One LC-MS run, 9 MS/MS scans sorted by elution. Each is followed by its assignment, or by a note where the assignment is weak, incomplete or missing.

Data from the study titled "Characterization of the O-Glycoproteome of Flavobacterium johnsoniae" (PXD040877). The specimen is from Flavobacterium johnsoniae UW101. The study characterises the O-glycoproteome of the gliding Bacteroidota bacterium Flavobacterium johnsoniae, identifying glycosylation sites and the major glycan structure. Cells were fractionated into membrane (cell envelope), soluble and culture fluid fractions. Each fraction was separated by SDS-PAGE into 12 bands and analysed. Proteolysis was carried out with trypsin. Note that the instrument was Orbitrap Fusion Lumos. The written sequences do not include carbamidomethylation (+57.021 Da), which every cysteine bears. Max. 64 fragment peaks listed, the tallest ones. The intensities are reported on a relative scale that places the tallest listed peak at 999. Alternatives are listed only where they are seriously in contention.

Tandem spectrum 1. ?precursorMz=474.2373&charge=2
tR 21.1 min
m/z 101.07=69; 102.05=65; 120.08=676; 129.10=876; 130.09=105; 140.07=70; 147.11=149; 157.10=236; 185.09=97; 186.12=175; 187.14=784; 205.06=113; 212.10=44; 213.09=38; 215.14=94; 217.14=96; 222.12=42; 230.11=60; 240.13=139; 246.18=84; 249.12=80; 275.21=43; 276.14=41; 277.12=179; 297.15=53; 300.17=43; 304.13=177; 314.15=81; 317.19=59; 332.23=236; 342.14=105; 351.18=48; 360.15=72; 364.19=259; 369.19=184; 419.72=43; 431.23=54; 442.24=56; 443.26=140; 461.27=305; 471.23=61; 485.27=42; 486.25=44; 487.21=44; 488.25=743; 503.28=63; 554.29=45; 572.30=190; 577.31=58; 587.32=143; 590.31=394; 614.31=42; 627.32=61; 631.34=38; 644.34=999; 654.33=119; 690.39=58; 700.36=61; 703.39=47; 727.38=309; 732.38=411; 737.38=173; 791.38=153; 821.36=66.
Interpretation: GVM[Oxidation]GVGNNR[Dimethyl]
Confidence: highly likely
Lower-ranked matches: n/a
Elemental formula: C37H66N14O13S
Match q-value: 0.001
Protein: Phosphoglucomutase/phosphomannomutase alpha/beta/alpha domain I (Fjoh_0112, A5FNR5)
Position in protein: 55-63
Ion assignments: 644.34 [y6], 129.10 [a2], 488.25 [y4], 727.38 [y7-CH4SO], 157.10 [b2], 304.13 [b3], 186.12 [y1-NH3], 791.38 [y7], 587.32 [y5], 240.13 [b3-CH4SO], 471.23 [y4-NH3], 627.32 [y6-NH3], 317.19 [y2], 442.24 [precursor-CH4SO²⁺], 431.23 [y3], 297.15 [b4-CH4SO], 300.17 [y2-NH3], 276.14 [a3]

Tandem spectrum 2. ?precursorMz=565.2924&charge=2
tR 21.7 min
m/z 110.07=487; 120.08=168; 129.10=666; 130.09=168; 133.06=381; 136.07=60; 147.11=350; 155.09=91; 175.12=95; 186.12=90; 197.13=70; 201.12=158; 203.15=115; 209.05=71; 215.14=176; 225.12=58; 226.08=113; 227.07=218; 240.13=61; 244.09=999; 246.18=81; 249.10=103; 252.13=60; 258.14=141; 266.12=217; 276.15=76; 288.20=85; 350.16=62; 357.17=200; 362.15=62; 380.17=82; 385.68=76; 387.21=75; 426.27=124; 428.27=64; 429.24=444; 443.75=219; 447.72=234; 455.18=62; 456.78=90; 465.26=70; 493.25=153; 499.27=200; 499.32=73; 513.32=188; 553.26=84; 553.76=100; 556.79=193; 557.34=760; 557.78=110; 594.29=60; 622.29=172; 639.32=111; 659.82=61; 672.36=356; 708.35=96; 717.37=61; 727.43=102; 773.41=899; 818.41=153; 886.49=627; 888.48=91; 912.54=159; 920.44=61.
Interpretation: DQLTDKPER[Dimethyl]
Confidence: highly likely
Lower-ranked matches: n/a
Elemental formula: C47H80N14O18
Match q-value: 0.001
Protein: GTPase Era (era, A5FIQ9)
Position in protein: 180-188
Ion assignments: 244.09 [b2], 773.41 [y6], 557.34 [y4], 886.49 [y7], 429.24 [y3], 672.36 [y5], 443.75 [y7²⁺], 227.07 [b2-NH3], 499.27 [y8-NH3²⁺], 357.17 [b3], 215.14 [internal LT], 203.15 [y1], 226.08 [b2-H2O], 186.12 [y1-NH3], 387.21 [y6²⁺], 197.13 [internal LT-H2O]

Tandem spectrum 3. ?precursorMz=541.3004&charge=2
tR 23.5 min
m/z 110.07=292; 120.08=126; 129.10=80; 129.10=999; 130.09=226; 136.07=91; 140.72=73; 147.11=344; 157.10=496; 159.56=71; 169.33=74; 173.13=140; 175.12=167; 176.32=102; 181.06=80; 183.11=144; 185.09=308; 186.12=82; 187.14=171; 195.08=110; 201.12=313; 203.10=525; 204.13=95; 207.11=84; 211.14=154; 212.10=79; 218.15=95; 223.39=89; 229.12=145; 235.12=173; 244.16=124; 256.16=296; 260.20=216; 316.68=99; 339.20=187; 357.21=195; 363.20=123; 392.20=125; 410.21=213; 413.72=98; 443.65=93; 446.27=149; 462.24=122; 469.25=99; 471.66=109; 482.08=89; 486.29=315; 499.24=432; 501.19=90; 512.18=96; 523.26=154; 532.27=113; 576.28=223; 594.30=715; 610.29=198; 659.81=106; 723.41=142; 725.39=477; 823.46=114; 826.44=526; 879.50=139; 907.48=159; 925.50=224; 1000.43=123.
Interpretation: GVVTLPH[Oxidation]GTGK
Confidence: about even
Lower-ranked matches: GVVTLP[Oxidation]HGTGK - less likely
Ion assignments (best match): 129.10 [a2], 594.30 [y6-H2O], 826.44 [y8], 157.10 [b2], 725.39 [y7], 147.11 [y1], 201.12 [internal VT], 256.16 [b3], 110.07 [H immonium], 130.09 [y1-NH3], 925.50 [y9], 357.21 [b4], 339.20 [b4-H2O], 211.14 [internal LP], 183.11 [internal VT-H2O], 173.13 [internal VT-CO], 363.20 [y7²⁺], 413.72 [y8²⁺], 204.13 [y2], 186.12 [y2-H2O]

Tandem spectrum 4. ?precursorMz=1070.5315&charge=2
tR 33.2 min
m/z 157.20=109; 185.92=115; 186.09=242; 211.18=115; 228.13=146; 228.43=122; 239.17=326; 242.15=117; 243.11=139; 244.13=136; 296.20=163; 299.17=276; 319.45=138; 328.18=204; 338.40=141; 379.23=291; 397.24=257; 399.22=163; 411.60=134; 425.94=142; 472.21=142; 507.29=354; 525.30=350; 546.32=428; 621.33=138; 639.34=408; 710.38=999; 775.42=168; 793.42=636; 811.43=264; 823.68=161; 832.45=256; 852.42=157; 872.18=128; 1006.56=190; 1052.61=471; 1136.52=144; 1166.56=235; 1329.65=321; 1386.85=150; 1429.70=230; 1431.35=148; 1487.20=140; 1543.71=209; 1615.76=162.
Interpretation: NALNIADVYGEKGYVTNE[Methyl]R
Confidence: less likely
Lower-ranked matches: n/a
Ion assignments: 793.42 [b8-H2O], 1329.65 [y11], 299.17 [b3], 811.43 [b8], 186.09 [b2], 1166.56 [y10], 1543.71 [y13], 399.22 [internal IADV], 852.42 [y7]

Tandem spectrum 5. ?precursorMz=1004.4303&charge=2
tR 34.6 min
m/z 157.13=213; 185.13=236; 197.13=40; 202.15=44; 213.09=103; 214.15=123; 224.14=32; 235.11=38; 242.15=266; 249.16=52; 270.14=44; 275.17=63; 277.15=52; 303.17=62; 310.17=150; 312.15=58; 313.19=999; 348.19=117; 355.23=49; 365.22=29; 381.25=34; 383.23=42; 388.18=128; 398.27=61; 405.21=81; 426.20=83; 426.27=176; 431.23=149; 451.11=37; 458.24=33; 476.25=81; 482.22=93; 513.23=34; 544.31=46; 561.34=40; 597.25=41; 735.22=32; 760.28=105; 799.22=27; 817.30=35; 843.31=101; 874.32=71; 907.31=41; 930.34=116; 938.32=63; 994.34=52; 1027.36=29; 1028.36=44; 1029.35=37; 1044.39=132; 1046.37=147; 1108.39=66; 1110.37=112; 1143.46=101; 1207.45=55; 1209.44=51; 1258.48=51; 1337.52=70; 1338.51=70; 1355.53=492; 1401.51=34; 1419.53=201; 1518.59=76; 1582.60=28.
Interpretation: ALQLYPDVNSM[Oxidation]M[Dioxidation]DGDYK
Confidence: highly likely
Lower-ranked matches: n/a
Elemental formula: C85H130N20O32S2
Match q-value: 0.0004
Protein: Dihydrolipoyllysine-residue succinyltransferase component of 2-oxoglutarate dehydrogenase complex (Fjoh_1255, A5FKI1)
Position in protein: 247-263
Ion assignments: 313.19 [b3], 1355.53 [y12-CH4SO], 185.13 [b2], 157.13 [a2], 1419.53 [y12], 426.27 [b4], 310.17 [y2], 1044.39 [y9-CH4SO], 930.34 [y8-CH4SO], 760.28 [y6], 843.31 [y7-CH4SO], 1143.46 [y10-CH4SO], 482.22 [y4], 426.20 [internal PDVN], 405.21 [internal QLY], 1518.59 [y13-CH4SO], 1108.39 [y9], 398.27 [a4], 312.15 [internal PDV], 1207.45 [y10], 994.34 [y8], 1258.48 [y11-CH4SO], 355.23 [internal LQL], 907.31 [y7], 597.25 [y5], 451.11 [internal M[Dioxidation]DGD], 1401.51 [y12-H2O], 513.23 [internal PDVNS], 1582.60 [y13]

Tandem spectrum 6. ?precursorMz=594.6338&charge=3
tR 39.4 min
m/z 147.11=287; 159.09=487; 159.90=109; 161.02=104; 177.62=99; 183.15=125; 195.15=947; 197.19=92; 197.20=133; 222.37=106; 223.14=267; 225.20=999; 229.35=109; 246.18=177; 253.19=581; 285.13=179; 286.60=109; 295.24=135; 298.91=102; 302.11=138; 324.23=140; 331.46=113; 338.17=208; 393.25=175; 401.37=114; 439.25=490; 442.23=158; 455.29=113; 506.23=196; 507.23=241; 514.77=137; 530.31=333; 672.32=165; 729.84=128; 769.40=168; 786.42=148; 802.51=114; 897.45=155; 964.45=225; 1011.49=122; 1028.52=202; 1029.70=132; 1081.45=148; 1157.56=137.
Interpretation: [Delta:H(2)C(2)]-ILADWENQQQHFVK
Confidence: highly likely
Lower-ranked matches: n/a
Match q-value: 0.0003
Protein: Glutamate synthase [NADPH] large chain (Fjoh_2161, A5FHX7)
Position in protein: 1481-1494
Ion assignments: 225.20 [a2], 253.19 [b2], 439.25 [b4], 159.09 [W immonium], 530.31 [y4], 147.11 [y1], 1028.52 [y8], 285.13 [internal HF], 246.18 [y2], 393.25 [y3], 769.40 [y6-NH3], 672.32 [y10²⁺], 897.45 [y7-NH3], 786.42 [y6], 324.23 [b3], 302.11 [internal DW], 1157.56 [y9], 514.77 [y8²⁺], 729.84 [y11²⁺], 1011.49 [y8-NH3]

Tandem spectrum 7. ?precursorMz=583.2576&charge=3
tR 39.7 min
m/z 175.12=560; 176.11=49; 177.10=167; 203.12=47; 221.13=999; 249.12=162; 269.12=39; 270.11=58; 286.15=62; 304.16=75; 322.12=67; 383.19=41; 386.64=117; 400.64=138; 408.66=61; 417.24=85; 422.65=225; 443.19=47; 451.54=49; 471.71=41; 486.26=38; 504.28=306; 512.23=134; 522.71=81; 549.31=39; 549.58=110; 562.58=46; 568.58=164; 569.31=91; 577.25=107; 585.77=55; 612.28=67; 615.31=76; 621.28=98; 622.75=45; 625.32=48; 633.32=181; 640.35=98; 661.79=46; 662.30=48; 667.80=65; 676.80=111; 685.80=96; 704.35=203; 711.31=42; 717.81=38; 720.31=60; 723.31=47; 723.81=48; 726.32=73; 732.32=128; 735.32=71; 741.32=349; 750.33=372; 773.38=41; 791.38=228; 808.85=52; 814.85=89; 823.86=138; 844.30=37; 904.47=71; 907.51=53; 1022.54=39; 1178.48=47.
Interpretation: TFEEAVELSAESLER with a calcium ion in place of two protons (+37.947 Da) (unlocalised)
Confidence: highly likely
Lower-ranked matches: n/a
Protein: Sigma 54 modulation protein/ribosomal protein S30EA (Fjoh_1935, A5FIJ8)
Position in protein: 73-87
Ion assignments: 221.13 [a2], 175.12 [y1], 750.33 [y13²⁺], 741.32 [y13-H2O²⁺], 504.28 [y4], 791.38 [y7], 704.35 [y6], 633.32 [y5], 249.12 [b2], 823.86 [y14²⁺], 676.80 [y12-H2O²⁺], 549.58 [y14³⁺], 577.25 [precursor-H2O³⁺], 621.28 [y11²⁺], 685.80 [y12²⁺], 814.85 [y14-H2O²⁺], 417.24 [y3], 615.31 [y5-H2O], 304.16 [y2], 904.47 [y8], 612.28 [y11-H2O²⁺], 286.15 [y2-H2O], 585.77 [y10²⁺], 773.38 [y7-H2O], 486.26 [y4-H2O], 844.30 [b7]

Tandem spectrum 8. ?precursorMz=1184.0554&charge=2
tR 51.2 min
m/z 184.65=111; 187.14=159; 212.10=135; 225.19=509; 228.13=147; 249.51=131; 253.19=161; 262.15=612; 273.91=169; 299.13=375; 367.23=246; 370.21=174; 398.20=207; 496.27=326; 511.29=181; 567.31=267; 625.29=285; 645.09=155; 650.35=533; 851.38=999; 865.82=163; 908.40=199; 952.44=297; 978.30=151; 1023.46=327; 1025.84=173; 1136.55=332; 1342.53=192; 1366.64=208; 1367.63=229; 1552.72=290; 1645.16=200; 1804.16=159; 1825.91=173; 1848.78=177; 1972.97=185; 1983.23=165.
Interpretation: [Delta:H(2)C(2)]-ILGGEATM[Oxidation]WTELATPETFDSR
Confidence: highly likely
Lower-ranked matches: n/a
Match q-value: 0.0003
Protein: Beta-N-acetylglucosaminidase-like protein Glycoside hydrolase family 20 (Fjoh_4556, A5FB64)
Position in protein: 459-479
Ion assignments: 851.38 [y7], 262.15 [y2], 650.35 [b7-H2O], 225.19 [a2], 1136.55 [y10], 1023.46 [y9], 496.27 [b5], 952.44 [y8], 1552.72 [y13], 625.29 [y5], 567.31 [b6], 367.23 [b4], 1367.63 [y12+i], 1366.64 [y12], 253.19 [b2], 228.13 [internal LGG]

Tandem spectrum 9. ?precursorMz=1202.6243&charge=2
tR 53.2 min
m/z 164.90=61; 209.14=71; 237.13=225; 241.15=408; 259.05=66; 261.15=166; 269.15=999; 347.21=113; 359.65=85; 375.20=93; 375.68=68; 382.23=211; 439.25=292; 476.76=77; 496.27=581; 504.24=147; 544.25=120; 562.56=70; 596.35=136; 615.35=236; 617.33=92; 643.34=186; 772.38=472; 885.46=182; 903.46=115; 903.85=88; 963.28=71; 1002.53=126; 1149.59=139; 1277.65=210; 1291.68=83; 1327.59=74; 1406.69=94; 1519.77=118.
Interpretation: [Delta:H(2)C(2)]-IEIGGFEILEGAFVGSYVHVNK
Confidence: highly likely
Lower-ranked matches: n/a
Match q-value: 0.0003
Protein: Elongation factor Ts (tsf, A5FJI4)
Position in protein: 136-157
Ion assignments: 269.15 [b2], 496.27 [b5], 772.38 [b7], 241.15 [a2], 439.25 [b4], 615.35 [a6], 237.13 [internal VH], 382.23 [b3], 1277.65 [y12], 643.34 [b6], 885.46 [b8], 261.15 [y2], 1149.59 [y10], 596.35 [y5], 1002.53 [y9], 1519.77 [y14], 903.46 [y8], 1406.69 [y13], 375.20 [internal IGGF], 209.14 [internal VH-CO]